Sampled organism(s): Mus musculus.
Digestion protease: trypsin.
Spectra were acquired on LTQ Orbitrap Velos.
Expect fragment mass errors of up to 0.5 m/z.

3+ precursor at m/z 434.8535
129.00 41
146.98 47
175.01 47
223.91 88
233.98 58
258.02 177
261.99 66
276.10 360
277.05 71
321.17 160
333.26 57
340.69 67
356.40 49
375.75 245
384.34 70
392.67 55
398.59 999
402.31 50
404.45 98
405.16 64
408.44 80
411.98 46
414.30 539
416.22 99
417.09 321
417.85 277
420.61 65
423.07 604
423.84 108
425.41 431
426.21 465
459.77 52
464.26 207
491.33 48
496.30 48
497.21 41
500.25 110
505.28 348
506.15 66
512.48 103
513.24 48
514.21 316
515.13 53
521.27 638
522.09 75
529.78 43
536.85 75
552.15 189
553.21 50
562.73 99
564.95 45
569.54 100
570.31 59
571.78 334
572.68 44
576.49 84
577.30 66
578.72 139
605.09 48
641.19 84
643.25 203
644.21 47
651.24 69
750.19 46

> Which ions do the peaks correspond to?
146.98 is y1 +K, 276.10 is y2 +E, 405.16 is y3 +E, 552.15 is y4 +F, 340.69 is y5^2 +K, 420.61 is y6^2 +C[+57.0215], 464.26 is y7^2 +S, 521.27 is y8^2 +N, 571.78 is y9^2 +T, 261.99 is b2 +C[+57.0215]T, 514.21 is b8^2, 578.72 is b9^2 +E, 258.02 is y2-H2O, 562.73 is y9-H2O^2, 505.28 is b8-H2O^2, 569.54 is b9-H2O^2, 233.98 is a2, 553.21 is y4 isotope

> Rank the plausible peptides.
C[+57.0215]TNSC[+57.0215]KFEEK, 99%

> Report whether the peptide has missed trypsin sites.
Missed sites: 1, after K6.

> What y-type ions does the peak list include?
y1, y2, y3, y4, y5, y6, y7, y8 and y9.